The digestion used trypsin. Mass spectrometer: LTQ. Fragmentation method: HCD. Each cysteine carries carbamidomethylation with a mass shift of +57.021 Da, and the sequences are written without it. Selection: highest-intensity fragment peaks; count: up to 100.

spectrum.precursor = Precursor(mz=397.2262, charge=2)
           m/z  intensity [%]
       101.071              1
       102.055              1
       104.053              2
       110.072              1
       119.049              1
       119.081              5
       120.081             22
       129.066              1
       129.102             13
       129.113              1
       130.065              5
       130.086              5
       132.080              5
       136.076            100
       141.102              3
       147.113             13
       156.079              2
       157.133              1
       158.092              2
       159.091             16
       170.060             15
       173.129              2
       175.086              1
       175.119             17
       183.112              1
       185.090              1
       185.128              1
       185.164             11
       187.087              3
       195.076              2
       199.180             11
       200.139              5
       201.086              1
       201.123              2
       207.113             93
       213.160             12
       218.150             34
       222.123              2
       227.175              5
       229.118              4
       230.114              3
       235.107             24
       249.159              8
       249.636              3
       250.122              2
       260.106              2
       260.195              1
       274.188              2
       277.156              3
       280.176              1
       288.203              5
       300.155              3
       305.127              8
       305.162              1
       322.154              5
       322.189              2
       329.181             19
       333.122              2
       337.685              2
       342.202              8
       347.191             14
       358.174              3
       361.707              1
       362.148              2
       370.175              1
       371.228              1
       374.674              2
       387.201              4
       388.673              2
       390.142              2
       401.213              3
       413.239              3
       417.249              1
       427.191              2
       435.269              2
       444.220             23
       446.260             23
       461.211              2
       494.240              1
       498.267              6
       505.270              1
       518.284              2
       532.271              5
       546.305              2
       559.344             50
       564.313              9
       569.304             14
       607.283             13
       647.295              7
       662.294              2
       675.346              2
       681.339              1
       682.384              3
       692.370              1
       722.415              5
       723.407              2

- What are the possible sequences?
  AYLVEAK
Est. probability: 0.99
Next best: -

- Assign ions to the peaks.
  102.055 [E immonium], 129.102 [y1-H2O], 130.086 [y1-NH3], 136.076 [Y immonium], 147.113 [y1], 185.164 [int(LV-CO)], 200.139 [y2-H2O], 201.086 [int(EA)], 201.123 [y2-NH3], 207.113 [a2], 213.160 [int(LV)], 218.150 [y2], 229.118 [int(VE)], 235.107 [b2], 249.159 [int(YL-CO)], 277.156 [int(YL)], 280.176 [y5^2], 300.155 [int(VEA)], 329.181 [y3-H2O], 342.202 [int(LVE)], 347.191 [y3], 361.707 [y6^2], 413.239 [int(LVEA)], 446.260 [y4], 559.344 [y5]

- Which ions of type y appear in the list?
  y1, y2, y3, y4, y5 and y6.